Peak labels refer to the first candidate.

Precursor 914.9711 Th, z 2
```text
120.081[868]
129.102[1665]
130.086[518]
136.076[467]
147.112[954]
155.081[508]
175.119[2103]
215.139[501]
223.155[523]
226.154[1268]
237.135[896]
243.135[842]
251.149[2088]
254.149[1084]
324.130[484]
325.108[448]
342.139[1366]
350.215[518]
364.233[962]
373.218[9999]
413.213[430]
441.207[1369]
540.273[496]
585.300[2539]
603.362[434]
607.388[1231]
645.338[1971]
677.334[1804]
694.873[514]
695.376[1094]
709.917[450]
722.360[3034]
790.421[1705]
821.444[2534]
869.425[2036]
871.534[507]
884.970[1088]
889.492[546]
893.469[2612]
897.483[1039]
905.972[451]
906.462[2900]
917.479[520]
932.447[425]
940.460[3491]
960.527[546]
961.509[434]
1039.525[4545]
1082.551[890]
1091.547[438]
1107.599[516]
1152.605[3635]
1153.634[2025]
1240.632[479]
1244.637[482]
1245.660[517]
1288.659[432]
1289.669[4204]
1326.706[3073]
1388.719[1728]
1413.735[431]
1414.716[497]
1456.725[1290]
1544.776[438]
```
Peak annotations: y(1) +R at 175.119; y(3) +PT at 373.218; y(5) +PD at 585.300; y(6) +H at 722.360; y(7) +F at 869.425; y(8) +A at 940.460; y(9) +V at 1039.525; y(10) +L at 1152.605; y(11) +H at 1289.669; y(11)(2+) at 645.338; y(12) +V at 1388.719; y(12)(2+) at 694.873; y(15)(2+) +PGV at 821.444; b(4) at 342.139; b(5) +V at 441.207; b(6) +V at 540.273; b(7) +H at 677.334; b(8) +L at 790.421; b(9) +V at 889.492; b(10) +A at 960.527; b(11) +F at 1107.599; b(12) +H at 1244.637; b(14) +PD at 1456.725; b(4)-18 at 324.130; a(5) at 413.213; parent-18(2+) at 905.972; parent-17(2+) at 906.462; internal-PG at 155.081; internal-HL-28 at 223.155; internal-VH at 237.135; internal-HL at 251.149; internal-PGV at 254.149; internal-VHL at 350.215; internal-PGVVHL at 603.362; imm. F at 120.081
Peptide call: [+43.0058]-GSPGVVHLVAFHPDPTR (0.99)
Modified residues: carbamylation on the N-terminus; Mass error: -5.7 ppm; Species: Homo sapiens; Measured neutral mass: 1827.928 Da

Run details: Taxonomy: Homo sapiens. The sample: run type: fraction series; strain: HEK293; material: cells; dose: 1 mg peptide; fraction: 04. Digestion protease: trypsin. The spectra were recorded with HCD fragmentation.